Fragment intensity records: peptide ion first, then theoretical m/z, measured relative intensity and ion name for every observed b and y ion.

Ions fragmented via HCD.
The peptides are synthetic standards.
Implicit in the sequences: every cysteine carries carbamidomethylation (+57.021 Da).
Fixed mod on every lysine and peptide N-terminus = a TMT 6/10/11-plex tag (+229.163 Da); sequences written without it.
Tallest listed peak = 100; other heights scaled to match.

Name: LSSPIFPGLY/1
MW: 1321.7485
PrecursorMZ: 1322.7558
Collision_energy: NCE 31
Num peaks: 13
295.165 2 y_2
343.254 12 b_1
430.286 16 b_2
449.239 21 y_4
517.318 47 b_3
596.308 9 y_5
614.371 4 b_4
727.455 84 b_5
806.445 5 y_7
874.524 100 b_6
971.576 3 b_7
1028.598 13 b_8
1141.682 13 b_9

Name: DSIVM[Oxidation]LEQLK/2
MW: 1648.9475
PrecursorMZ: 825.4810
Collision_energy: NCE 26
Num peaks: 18
345.197 70 b_1
376.276 100 y_1
432.229 39 b_2
489.360 40 y_2
545.313 79 b_3
617.418 64 y_3
644.382 79 b_4
746.461 48 y_4
791.417 31 b_5
859.545 43 y_5
904.501 24 b_6
1006.580 37 y_6
1033.544 37 b_7
1105.649 35 y_7
1161.602 21 b_8
1218.733 10 y_8
1274.686 25 b_9
1305.765 26 y_9

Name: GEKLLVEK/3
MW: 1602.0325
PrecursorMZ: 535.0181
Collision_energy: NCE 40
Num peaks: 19
287.192 7 b_1
376.276 100 y_1
387.250 21 b_3(2+)
416.234 18 b_2
443.792 39 b_4(2+)
500.334 51 b_5(2+)
505.318 42 y_2
549.868 24 b_6(2+)
594.410 10 y_6(2+)
604.387 43 y_3
614.389 20 b_7(2+)
658.931 4 y_7(2+)
717.471 24 y_4
773.492 5 b_3
830.555 13 y_5
886.576 8 b_4
999.660 10 b_5
1098.729 5 b_6
1227.771 2 b_7

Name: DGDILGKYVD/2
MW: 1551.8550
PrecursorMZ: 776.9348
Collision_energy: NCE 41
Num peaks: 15
345.197 15 b_1
402.219 4 b_2
517.246 100 b_3
579.350 17 b_7(2+)
630.330 29 b_4
660.882 12 b_8(2+)
710.416 5 b_9(2+)
743.414 22 b_5
753.434 5 y_4
800.435 13 b_6
810.456 19 y_5
923.540 10 y_6
1036.624 8 y_7
1151.651 2 y_8
1208.672 7 y_9

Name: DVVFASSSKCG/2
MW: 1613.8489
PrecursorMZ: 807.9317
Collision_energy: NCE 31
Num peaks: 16
345.197 100 b_1
444.266 93 b_2
543.334 97 b_3
593.328 19 y_3
680.360 22 y_4
690.402 74 b_4
761.440 42 b_5
767.392 27 y_5
770.416 9 b_10(2+)
848.472 16 b_6
854.424 47 y_6
925.461 43 y_7
935.504 6 b_7
1072.529 60 y_8
1171.598 32 y_9
1270.666 19 y_10

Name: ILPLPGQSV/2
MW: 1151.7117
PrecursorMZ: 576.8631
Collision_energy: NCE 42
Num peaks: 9
118.086 8 y_1
205.118 14 y_2
333.177 1 y_3
343.254 50 b_1
456.338 100 b_2
487.251 6 y_5
553.391 23 b_3
666.475 49 b_4
820.549 4 b_6

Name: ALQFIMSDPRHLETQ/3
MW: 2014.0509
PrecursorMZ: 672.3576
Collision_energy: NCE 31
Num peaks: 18
147.076 59 y_1
248.124 27 y_2
301.207 5 b_1
414.291 8 b_2
440.735 19 y_7(2+)
542.350 55 b_3
607.285 6 y_10(2+)
689.418 100 b_4
694.882 13 b_10(2+)
763.411 24 b_11(2+)
802.502 31 b_5
819.953 12 b_12(2+)
880.464 58 y_7
884.474 28 b_13(2+)
934.998 11 b_14(2+)
1082.522 8 y_9
1135.602 51 b_8
1213.563 17 y_10

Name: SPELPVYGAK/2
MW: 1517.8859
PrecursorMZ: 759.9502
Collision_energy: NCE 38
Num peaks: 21
317.202 100 b_1
376.276 42 y_1
414.255 2 b_2
432.263 5 y_6(2+)
447.313 18 y_2
488.805 2 y_7(2+)
504.334 51 y_3
543.298 95 b_3
601.853 1 y_9(2+)
656.382 53 b_4
667.398 51 y_4
753.434 7 b_5
766.466 9 y_5
852.503 12 b_6
863.519 94 y_6
976.603 14 y_7
1015.566 5 b_7
1072.588 3 b_8
1105.646 2 y_8
1143.625 3 b_9
1202.698 22 y_9

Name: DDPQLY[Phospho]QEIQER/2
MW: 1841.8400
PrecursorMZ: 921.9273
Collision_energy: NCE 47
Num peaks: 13
175.119 39 y_1
304.162 8 y_2
345.197 53 b_1
432.220 8 y_3
460.224 100 b_2
545.304 13 y_4
557.277 7 b_3
674.347 3 y_5
685.335 28 b_4
798.419 10 b_5
802.405 3 y_6
1041.449 2 b_6
1383.630 2 y_10